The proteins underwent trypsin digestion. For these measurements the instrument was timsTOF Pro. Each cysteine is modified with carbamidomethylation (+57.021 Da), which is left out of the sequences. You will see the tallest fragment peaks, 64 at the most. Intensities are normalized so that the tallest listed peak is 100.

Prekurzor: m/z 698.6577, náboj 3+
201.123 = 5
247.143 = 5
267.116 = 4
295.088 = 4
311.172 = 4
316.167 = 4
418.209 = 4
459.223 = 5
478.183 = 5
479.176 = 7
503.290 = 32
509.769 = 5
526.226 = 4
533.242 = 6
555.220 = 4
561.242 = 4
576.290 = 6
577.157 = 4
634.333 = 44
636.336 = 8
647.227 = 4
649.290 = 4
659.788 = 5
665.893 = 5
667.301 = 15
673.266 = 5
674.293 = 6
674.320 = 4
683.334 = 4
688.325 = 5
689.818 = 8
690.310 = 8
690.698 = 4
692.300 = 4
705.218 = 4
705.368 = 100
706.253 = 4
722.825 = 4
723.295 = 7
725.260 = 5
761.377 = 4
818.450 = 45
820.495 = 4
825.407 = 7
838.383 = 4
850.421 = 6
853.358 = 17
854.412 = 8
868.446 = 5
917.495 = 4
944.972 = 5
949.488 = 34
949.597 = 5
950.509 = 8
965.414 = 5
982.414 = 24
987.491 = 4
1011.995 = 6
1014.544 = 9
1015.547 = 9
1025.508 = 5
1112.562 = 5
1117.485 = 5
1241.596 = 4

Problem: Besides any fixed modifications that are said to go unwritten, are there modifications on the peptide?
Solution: No.

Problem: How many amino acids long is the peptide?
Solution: Its length is 17 residues.

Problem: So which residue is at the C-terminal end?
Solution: R = arginine.

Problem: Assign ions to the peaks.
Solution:
  201.12 internal SL
  316.17 internal MIA
  479.18 internal GEEY
  503.29 y(4)
  634.33 y(5)
  649.29 b(5)-H2O
  667.30 b(5)
  705.37 y(6)
  818.45 y(7)
  853.36 b(7)
  949.49 y(8)
  982.41 b(8)
  1112.56 y(9)
  1241.60 y(10)

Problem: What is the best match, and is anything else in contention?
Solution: YQDFLGEEYMIAMQSLR
Estimated probability: 99%
Alternatives: none close

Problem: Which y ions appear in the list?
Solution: y4, y5, y6, y7, y8, y9 and y10.

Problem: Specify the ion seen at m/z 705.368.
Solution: You are looking at y(6) at m/z 705.368, which corresponds to the last 6 residues (AMQSLR), charge 1+.